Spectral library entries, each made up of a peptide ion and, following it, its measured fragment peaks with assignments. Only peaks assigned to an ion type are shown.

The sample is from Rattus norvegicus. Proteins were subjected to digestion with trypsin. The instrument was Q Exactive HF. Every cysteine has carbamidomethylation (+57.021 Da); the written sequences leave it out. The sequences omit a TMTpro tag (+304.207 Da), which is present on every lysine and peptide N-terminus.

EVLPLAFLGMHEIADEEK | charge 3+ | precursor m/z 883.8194
{646.410, 100} b3
{927.584, 91} b6
{2649.444, 90} precursor
{1641.900, 79} b12
{895.469, 63} y5
{110.071, 55} imm. H
{1008.554, 49} y6
{1074.652, 48} b7
{1274.656, 42} y8
{856.546, 41} b5
{1137.597, 37} y7
{1512.857, 36} b11
{1244.759, 36} b9
{824.432, 36} y4
{533.326, 33} b2
{709.406, 30} y3
{451.320, 27} y1
{1754.983, 27} b13
{120.081, 26} imm. F
{1375.799, 26} b10
{1187.736, 24} b8
{2004.044, 24} y15
{1462.717, 24} y10
{434.257, 21} b1
{580.362, 17} y2
{1941.048, 17} b15
{743.462, 17} b4
{1613.907, 15} a12
{1484.865, 13} a11
{1826.021, 12} b14
{267.109, 12} HE internal
{282.181, 9} PLA internal
{305.214, 9} whole tag
{455.171, 8} GMHE internal
{1722.868, 8} y12
{326.128, 8} GMH internal
{1405.697, 7} y9
{1793.912, 7} y13
{1726.990, 7} a13
{2070.091, 6} b16
{1119.592, 6} y7-18
{2199.140, 6} b17
{828.551, 6} a5
{1347.805, 6} a10
{618.415, 6} a3
{1575.802, 5} y11
{691.395, 5} y3-18
{269.106, 5} MH internal
{2117.129, 5} y16
{398.149, 5} MHE internal
Probability correct: 0.99

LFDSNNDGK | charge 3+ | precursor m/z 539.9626
{418.299, 100} b1
{680.394, 80} b3
{508.342, 71} y2
{120.081, 56} imm. F
{565.367, 48} b2
{451.320, 39} y1
{305.215, 37} whole tag
{623.368, 27} y3
{767.426, 23} b4
{390.304, 20} a1
{881.468, 17} b5
{749.415, 14} b4-18
{720.384, 10} y4-17
{202.082, 7} SN internal
{263.103, 7} FD internal
{737.413, 7} y4
{537.373, 7} a2
{853.472, 6} a5
{739.432, 5} a4
{185.056, 5} DS-18 internal
{184.072, 5} SN-18 internal
{863.459, 5} b5-18
{605.358, 4} y3-18
{175.071, 3} DS-28 internal
{230.077, 3} ND internal
{978.488, 3} b6-17
{203.066, 3} DS internal
Probability correct: 0.99